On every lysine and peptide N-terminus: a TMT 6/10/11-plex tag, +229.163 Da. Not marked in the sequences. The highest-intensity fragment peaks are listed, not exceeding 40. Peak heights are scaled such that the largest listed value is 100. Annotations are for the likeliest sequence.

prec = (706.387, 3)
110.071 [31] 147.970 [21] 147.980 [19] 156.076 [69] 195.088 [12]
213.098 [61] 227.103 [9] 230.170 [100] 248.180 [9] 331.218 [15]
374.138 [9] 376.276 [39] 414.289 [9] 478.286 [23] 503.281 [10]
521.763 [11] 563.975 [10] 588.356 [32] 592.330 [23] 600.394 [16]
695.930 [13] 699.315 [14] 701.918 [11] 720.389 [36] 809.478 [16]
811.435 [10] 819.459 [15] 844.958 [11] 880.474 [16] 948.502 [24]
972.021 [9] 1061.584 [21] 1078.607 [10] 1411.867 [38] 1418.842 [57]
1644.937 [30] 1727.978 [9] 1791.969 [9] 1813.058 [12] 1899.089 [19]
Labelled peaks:
y1 +H 156.076
y2 +G 213.098
y6 699.315
b1 +T 331.218
b2 +F 478.286
b3 +N 592.330
b4 +Q 720.389
b5 +V 819.459
b6 +E 948.502
b7 +I 1061.584
b8 +K 1418.842
b10 +PE 1644.937
b11 +M[Oxidation] 1791.969
y2-H2O 195.088
y12-H2O 2+ 811.435
b11-CH4SO 1727.978
internal PE 227.103
internal PEM[Oxidation] 374.138
internal EIK 600.394
imm. H 110.071
whole tag 230.170
Best hit: TFNQVEIKPEM[Oxidation]IGH (0.85) or TFNQVEIKP[Oxidation]EMIGH (0.10)
Too few site-determining ions to place the modification firmly.
Chemical formula: C89[13C]8H155N21[15N]2O27S | Calculated mass: 2116.1393 Da | Intensity explained: 66% | Cleavages seen: 12 of 13 | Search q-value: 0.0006 | Organism: Canis lupus | Precursor neutral mass: 2116.139 Da | Specificity: one end was not made by the enzyme

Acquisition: Origin (species): Canis lupus familiaris. Conditions of this sample: strain: MDCK-II. The proteins had been digested by trypsin. Acquired on Orbitrap Fusion Lumos.